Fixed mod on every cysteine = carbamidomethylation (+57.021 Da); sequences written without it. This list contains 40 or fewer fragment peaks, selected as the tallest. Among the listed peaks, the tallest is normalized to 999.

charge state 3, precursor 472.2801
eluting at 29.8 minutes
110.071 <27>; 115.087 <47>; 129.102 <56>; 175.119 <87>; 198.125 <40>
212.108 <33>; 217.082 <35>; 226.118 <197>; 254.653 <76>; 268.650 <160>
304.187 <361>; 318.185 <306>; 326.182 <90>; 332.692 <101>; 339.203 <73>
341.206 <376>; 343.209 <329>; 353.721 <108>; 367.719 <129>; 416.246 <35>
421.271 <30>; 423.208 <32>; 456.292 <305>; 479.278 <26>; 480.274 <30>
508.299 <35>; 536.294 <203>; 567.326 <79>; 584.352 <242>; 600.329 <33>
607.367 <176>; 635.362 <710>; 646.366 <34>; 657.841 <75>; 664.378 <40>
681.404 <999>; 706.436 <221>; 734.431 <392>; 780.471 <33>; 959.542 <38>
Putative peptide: HRELVVPQLPAR
Conf.: almost certain, 99%
Close rivals: n/a
Molecular formula: C63H107N21O16
Theoretical neutral mass: 1413.8205 Da
Bonds covered: 8 of 11
Neutral mass: 1413.818 Da
Order not fixed by the main ion series: H1-E3, P10-A11
Assignments: 110.071: Imm-H, 175.119: y(1), 198.125: internal PQ-CO, 212.108: b(3)²⁺, 226.118: internal PQ, 268.650: b(4)²⁺, 318.185: b(5)²⁺, 326.182: y(3)-NH3, 332.692: y(6)-NH3²⁺, 339.203: internal PQL, 341.206: y(6)²⁺, 343.209: y(3), 367.719: b(6)²⁺, 416.246: b(7)²⁺, 423.208: b(3), 456.292: y(4), 480.274: b(8)²⁺, 508.299: a(4), 536.294: b(4), 567.326: y(5)-NH3, 584.352: y(5), 607.367: a(5), 635.362: b(5), 664.378: y(6)-NH3, 681.404: y(6), 706.436: a(6), 734.431: b(6), 780.471: y(7), 959.542: b(8)

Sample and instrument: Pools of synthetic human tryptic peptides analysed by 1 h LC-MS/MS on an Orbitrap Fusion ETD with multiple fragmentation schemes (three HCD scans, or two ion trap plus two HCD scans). Sample conditions: run type: standard. The method of fragmentation was HCD. Source: synthetic peptides.